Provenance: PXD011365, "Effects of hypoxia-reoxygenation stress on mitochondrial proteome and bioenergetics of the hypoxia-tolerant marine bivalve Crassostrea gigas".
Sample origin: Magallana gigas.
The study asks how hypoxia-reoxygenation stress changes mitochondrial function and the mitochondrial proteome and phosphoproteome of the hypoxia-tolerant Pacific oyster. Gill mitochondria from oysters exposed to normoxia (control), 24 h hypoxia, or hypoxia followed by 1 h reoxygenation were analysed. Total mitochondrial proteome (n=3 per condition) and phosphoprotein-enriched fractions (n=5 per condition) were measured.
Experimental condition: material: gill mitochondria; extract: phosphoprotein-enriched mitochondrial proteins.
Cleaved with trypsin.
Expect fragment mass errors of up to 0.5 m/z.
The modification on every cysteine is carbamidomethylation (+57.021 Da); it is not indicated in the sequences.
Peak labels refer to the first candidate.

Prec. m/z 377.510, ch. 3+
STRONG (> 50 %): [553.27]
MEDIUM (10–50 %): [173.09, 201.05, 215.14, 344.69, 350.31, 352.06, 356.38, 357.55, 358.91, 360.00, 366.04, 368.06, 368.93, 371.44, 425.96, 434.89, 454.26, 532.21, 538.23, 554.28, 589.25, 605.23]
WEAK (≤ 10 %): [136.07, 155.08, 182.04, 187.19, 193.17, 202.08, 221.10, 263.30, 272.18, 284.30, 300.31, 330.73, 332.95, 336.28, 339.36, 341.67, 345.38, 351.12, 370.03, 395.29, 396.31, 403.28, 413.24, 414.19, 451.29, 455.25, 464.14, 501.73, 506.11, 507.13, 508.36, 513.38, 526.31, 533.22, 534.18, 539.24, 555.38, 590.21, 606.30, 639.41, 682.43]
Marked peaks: 413.24 y3, 414.19 y3+i, 425.96 y7-H2O(2+), 434.89 y7(2+), 506.11 b4, 507.13 b4+i, 526.31 y4, 605.23 b5, 606.30 b5+i
Possible peptides:
1. DM[Oxidation]ENVLEHK - strong
Chemical formula: C46H75N13O18S
Matched intensity: 10%
Observed mass: 1129.508 Da
Stretches of unproven order: D1-M2, E3-N4, E7-K9